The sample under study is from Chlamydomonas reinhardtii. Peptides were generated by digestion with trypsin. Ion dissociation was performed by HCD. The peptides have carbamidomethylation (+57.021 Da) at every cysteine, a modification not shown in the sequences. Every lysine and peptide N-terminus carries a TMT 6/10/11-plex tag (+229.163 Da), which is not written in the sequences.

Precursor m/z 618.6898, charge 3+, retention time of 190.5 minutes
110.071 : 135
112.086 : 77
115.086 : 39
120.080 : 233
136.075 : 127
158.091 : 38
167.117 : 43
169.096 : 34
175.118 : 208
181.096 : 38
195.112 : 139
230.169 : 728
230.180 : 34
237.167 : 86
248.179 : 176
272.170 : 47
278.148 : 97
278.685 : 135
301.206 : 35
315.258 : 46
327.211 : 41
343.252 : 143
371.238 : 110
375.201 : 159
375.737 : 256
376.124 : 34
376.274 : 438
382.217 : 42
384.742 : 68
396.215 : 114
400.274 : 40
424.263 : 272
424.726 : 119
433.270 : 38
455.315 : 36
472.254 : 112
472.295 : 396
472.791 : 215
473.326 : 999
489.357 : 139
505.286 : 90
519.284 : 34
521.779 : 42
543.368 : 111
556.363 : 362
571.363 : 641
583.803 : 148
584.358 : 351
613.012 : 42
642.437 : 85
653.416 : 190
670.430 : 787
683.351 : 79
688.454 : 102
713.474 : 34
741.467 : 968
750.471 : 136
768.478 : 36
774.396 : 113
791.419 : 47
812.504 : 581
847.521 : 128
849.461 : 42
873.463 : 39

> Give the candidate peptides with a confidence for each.
LEVVAAPPPPT[+79.9663]PK (very high)

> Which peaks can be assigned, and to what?
internal PP-28 at 167.117, internal AP at 169.096, internal PP at 195.112, tag ion at 230.169, y2(2+) at 237.167, y3-98(2+) at 278.685, a1 at 315.258, y4-98(2+) at 327.211, b1 at 343.252, y5-98(2+) at 375.737, internal PPT[+79.9663] at 376.124, y1 at 376.274, y6-98(2+) at 424.263, y5(2+) at 424.726, y2-18 at 455.315, b2 at 472.295, y7-98(2+) at 472.791, y2 at 473.326, y7(2+) at 521.779, a3 at 543.368, y3-98 at 556.363, b3 at 571.363, y9-18(2+) at 583.803, prec-17(3+) at 613.012, a4 at 642.437, y4-98 at 653.416, b4 at 670.430, a5 at 713.474, b5 at 741.467, y5-98 at 750.471, b6 at 812.504, y6-98 at 847.521